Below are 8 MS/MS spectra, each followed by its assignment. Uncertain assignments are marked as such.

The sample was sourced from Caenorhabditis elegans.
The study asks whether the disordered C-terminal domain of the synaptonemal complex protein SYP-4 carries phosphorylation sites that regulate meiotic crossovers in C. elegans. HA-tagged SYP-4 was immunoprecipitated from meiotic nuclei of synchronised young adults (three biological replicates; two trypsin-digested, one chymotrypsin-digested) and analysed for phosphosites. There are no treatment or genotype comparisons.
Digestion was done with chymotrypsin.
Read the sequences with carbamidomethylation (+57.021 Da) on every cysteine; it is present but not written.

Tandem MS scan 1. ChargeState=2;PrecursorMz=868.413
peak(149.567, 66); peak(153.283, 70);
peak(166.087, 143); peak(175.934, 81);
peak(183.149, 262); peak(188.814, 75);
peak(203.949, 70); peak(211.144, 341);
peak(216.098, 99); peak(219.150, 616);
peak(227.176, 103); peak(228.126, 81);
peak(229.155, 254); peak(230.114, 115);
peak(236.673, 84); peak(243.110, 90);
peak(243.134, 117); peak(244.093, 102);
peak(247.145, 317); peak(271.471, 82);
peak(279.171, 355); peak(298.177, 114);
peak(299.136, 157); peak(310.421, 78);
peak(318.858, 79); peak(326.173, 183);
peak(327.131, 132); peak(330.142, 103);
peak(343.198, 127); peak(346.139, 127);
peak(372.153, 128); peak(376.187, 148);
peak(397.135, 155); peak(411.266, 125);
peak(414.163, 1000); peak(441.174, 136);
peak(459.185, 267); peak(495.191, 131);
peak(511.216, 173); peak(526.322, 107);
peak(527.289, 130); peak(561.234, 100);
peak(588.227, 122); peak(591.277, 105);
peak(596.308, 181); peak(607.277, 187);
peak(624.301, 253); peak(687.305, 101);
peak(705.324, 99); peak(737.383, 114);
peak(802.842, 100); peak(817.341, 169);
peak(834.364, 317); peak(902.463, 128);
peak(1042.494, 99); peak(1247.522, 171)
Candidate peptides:
#1 FVESQNEPSNDPLIF (99%)
Elemental formula: C78H114N18O27; Organism: Caenorhabditis elegans; Order not fixed by the main ion series: F1-V2, S4-Q5, P8-D11, P12-L13
Fragment matches:
166.087	y1
279.171	y2
902.463	y8
247.145	b2
376.187	b3
591.277	b5
705.324	b6
834.364	b7
1247.522	b11
687.305	b6-H2O
817.341	b7-NH3
219.150	a2
299.136	int. PSN
326.173	int. DPL
327.131	int. NDP
330.142	int. SQN
372.153	int. QNE
414.163	int. PSND
459.185	int. ESQN
511.216	int. PSNDP
624.301	int. PSNDPL

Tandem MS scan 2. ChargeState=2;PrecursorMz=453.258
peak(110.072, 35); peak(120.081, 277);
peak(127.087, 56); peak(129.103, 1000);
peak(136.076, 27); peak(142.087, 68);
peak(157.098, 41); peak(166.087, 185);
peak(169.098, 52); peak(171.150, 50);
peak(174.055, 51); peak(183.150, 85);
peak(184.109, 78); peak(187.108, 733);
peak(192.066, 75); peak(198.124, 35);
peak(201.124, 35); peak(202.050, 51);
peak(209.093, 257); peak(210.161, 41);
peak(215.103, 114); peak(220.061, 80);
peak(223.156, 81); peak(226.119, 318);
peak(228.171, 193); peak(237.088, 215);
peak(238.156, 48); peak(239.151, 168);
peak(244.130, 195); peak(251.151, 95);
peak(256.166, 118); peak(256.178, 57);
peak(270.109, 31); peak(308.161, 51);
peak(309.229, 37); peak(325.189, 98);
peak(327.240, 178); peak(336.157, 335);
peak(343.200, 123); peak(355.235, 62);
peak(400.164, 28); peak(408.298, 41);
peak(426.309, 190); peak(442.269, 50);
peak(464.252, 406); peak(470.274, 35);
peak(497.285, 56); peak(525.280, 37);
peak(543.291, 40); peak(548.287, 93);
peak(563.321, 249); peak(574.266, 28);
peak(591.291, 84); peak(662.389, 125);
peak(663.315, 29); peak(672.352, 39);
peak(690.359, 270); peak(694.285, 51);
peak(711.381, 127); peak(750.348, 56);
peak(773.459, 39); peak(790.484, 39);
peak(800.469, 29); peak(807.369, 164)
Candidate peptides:
#1 TAAVVLGAGF (65%)
#2 none of these (35%)
Fragment matches:
166.087	y1
464.252	y5
563.321	y6
662.389	y7
244.130	b3
343.200	b4
442.269	b5
226.119	b3-H2O
325.189	b4-H2O
120.081	imm. F

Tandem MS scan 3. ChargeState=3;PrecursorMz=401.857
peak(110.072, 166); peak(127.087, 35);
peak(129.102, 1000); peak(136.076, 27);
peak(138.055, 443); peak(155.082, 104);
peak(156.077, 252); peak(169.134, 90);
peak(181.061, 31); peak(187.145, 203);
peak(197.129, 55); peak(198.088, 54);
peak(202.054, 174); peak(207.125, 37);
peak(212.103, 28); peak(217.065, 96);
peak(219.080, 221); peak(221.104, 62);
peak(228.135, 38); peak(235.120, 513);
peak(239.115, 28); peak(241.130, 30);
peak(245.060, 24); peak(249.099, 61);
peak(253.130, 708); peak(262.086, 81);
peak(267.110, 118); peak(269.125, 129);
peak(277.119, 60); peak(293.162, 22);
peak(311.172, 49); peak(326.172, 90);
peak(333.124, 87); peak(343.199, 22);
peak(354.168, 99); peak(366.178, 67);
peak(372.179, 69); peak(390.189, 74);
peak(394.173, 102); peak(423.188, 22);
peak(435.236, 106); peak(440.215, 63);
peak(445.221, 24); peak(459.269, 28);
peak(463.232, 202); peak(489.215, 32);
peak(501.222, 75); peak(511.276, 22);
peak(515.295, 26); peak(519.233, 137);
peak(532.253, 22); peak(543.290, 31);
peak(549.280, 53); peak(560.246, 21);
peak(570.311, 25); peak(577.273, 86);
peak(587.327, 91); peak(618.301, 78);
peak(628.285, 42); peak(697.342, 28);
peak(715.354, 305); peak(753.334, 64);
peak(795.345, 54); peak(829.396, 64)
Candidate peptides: none found

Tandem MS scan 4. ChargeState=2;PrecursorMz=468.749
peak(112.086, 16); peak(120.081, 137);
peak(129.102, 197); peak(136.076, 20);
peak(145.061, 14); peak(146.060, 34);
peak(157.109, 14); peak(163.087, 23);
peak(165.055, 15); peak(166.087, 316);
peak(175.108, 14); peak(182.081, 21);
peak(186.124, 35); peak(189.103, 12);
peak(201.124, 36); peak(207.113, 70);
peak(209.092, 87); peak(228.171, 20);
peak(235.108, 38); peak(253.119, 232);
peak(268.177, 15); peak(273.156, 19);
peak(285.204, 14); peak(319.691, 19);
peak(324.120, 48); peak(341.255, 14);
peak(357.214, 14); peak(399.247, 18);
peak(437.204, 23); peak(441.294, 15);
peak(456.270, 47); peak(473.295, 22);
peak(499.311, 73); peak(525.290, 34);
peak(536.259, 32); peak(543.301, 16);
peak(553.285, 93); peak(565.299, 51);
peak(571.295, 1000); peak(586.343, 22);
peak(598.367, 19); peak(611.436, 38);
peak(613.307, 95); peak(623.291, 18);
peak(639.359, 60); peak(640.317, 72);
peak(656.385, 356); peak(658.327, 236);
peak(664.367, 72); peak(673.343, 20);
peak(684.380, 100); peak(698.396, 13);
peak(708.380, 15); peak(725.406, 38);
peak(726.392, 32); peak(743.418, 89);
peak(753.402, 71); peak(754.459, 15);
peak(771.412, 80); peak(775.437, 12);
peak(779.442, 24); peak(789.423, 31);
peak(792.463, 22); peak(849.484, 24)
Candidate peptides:
#1 RKNGDISF (95%)
Elemental formula: C40H65N13O13; Organism: Caenorhabditis elegans; Order not fixed by the main ion series: R1-K2
Fragment matches:
166.087	y1
253.119	y2
285.204	b2
399.247	b3
456.270	b4
571.295	b5
684.380	b6
771.412	b7
235.108	y2-H2O
268.177	b2-NH3
553.285	b5-H2O
753.402	b7-H2O
543.301	a5
656.385	a6
743.418	a7
201.124	int. IS
112.086	imm. R-NH3
120.081	imm. F

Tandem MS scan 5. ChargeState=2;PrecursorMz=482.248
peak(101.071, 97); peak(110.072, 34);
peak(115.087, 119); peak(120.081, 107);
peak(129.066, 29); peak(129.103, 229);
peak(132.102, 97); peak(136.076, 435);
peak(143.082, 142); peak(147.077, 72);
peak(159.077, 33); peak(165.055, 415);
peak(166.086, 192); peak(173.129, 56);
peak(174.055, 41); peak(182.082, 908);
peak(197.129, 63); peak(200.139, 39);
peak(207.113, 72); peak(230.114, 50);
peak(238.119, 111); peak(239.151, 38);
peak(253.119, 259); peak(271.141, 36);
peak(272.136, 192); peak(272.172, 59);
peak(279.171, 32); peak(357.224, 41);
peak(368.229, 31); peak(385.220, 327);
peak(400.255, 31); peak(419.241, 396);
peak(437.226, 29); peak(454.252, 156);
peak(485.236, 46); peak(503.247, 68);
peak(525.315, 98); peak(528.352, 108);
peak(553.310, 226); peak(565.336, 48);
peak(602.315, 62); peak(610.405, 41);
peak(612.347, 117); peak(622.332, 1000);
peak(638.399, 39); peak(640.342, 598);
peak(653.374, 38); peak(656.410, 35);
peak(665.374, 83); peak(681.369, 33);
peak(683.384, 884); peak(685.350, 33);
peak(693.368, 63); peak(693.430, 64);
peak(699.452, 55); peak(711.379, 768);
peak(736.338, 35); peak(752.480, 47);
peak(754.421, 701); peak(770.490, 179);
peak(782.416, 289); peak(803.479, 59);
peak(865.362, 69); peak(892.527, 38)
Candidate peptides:
#1 RDIPASAAY (95%)
Elemental formula: C42H66N12O14; Organism: Caenorhabditis elegans; Order not fixed by the main ion series: R1-D2, P4-A5
Fragment matches:
182.082	y1
253.119	y2
272.136	b2
385.220	b3
553.310	b5
640.342	b6
711.379	b7
782.416	b8
622.332	b6-H2O
693.368	b7-H2O
357.224	a3
525.315	a5
612.347	a6
683.384	a7
754.421	a8
115.087	int. AA-CO
143.082	int. AA
159.077	int. AS
230.114	int. ASA
136.076	imm. Y

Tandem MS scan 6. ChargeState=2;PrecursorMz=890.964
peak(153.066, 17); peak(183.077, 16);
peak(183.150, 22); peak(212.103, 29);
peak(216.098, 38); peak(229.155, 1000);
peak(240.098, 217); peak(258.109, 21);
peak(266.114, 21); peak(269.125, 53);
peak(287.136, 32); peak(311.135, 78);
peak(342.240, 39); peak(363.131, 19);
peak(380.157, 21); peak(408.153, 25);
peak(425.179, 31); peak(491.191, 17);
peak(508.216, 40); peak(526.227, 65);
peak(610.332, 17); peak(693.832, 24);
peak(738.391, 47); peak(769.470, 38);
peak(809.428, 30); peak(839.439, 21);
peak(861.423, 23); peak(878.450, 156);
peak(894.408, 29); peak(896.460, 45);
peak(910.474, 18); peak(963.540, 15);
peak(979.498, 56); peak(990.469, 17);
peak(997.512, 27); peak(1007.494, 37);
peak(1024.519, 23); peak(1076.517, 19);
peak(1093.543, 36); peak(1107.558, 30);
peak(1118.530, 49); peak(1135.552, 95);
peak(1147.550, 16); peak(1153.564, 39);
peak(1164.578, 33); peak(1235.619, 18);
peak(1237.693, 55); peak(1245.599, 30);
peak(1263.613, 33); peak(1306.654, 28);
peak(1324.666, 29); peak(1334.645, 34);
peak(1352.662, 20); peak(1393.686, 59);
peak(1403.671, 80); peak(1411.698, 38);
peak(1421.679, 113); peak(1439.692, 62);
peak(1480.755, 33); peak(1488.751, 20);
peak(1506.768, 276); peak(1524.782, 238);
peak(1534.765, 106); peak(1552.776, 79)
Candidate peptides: no peptide assigned

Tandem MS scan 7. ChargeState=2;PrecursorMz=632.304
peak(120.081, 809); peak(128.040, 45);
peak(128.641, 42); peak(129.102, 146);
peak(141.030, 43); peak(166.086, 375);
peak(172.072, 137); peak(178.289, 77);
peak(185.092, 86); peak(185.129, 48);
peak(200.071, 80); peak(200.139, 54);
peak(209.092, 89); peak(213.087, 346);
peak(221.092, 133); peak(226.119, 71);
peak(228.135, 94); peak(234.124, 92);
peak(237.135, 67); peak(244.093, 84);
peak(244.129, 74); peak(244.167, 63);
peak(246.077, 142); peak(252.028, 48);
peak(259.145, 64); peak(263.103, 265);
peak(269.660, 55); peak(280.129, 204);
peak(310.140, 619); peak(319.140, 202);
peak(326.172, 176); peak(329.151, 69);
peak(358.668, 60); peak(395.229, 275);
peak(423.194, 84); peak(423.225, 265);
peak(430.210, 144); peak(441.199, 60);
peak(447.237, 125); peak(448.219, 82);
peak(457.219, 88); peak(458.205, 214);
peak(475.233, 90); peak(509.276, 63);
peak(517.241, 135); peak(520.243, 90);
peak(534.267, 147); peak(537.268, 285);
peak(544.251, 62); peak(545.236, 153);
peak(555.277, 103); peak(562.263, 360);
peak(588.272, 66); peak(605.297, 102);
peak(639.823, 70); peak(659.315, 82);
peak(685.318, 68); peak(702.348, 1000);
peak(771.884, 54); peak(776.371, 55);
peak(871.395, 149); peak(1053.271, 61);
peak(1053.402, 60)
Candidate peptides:
#1 DKNGFPPDINF (98%)
Elemental formula: C58H82N14O18; Organism: Caenorhabditis elegans; Order not fixed by the main ion series: D1-K2, N3-F5, P7-D8
Fragment matches:
166.086	y1
280.129	y2
605.297	y5
702.348	y6
244.129	b2
562.263	b5
659.315	b6
871.395	b8
263.103	y2-NH3
588.272	y5-NH3
685.318	y6-NH3
226.119	b2-H2O
544.251	b5-H2O
545.236	b5-NH3
534.267	a5
172.072	int. NG
185.092	int. PD-CO
200.139	int. IN-CO
213.087	int. PD
228.135	int. IN
310.140	int. PPD
319.140	int. NGF
326.172	int. PDI
423.225	int. PPDI
447.237	int. KNGF
537.268	int. PPDIN
120.081	imm. F

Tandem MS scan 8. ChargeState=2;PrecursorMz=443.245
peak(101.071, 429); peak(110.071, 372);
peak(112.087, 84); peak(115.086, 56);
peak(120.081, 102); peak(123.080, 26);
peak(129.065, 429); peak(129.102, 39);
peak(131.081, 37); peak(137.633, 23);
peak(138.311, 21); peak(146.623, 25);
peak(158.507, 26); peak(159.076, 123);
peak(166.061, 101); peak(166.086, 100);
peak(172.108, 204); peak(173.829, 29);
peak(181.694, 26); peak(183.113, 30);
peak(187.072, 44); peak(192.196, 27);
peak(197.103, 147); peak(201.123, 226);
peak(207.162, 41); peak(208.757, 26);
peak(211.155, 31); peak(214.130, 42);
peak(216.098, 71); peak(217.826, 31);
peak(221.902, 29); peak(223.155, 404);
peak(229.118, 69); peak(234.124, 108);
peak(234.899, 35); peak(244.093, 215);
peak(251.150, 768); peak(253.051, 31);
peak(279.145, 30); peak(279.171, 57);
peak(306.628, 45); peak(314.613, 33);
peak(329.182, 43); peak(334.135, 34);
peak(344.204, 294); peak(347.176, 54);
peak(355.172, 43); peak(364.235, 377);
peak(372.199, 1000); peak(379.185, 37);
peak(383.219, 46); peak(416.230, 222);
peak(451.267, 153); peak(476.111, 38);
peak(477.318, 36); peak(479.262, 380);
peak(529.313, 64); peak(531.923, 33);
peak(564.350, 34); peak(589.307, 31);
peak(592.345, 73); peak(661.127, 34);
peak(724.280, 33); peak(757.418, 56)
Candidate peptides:
#1 GADLIHIF (95%)
Elemental formula: C42H64N10O11; Organism: Caenorhabditis elegans; Order not fixed by the main ion series: G1-A2
Fragment matches:
166.086	y1
279.171	y2
416.230	y3
529.313	y4
757.418	y6
129.065	b2
244.093	b3
589.307	b6-H2O
101.071	a2
216.098	a3
364.235	int. LIH
477.318	int. LIHI
479.262	int. DLIH
110.071	imm. H
120.081	imm. F